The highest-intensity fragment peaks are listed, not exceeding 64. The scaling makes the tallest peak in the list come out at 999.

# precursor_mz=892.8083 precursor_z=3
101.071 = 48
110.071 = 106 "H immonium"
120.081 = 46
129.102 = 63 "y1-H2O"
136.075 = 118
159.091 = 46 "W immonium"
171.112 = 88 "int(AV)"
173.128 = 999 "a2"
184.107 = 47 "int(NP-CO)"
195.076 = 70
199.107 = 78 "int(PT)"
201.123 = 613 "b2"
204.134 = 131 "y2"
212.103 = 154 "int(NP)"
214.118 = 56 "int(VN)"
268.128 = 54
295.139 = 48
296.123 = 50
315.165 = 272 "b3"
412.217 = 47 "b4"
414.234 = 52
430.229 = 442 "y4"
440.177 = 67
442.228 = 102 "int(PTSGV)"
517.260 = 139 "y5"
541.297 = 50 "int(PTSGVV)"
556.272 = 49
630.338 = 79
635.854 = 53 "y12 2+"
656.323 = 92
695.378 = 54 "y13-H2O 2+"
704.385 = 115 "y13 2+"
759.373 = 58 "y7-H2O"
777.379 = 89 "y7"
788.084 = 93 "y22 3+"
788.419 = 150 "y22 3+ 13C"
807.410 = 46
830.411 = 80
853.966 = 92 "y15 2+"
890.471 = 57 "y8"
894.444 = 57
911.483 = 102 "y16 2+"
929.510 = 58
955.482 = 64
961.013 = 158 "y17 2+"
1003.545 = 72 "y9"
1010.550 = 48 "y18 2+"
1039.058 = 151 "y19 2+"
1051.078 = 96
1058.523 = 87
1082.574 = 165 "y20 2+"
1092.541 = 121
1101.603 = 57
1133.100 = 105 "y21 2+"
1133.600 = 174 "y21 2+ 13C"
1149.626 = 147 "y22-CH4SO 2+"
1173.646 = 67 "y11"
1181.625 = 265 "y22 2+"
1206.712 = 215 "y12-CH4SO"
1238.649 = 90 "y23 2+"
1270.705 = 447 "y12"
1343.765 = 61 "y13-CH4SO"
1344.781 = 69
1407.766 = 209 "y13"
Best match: TVNPTSGVVDWIHPAVLIM(+15.99)LSPEGK
Reliability: 0.99
Elemental formula: C121H194N30O36S; Precursor mass error: +1.4 ppm; Cleavages seen: 18 of 24; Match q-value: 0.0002; Neutral mass: 2675.403 Da

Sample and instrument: Conditions of this sample: organism: microbial mat metagenome (Epsilon- and Gammaproteobacteria); material: filamentous microbial biofilm; setting: shallow-water marine gas vent, about 3 m depth; extract: total protein, Laemmli buffer and urea, in-gel trypsin digest; method: label-free nanoLC-MS/MS, C18, Q Exactive HF, data-dependent acquisition. Peptides were generated by digestion with trypsin.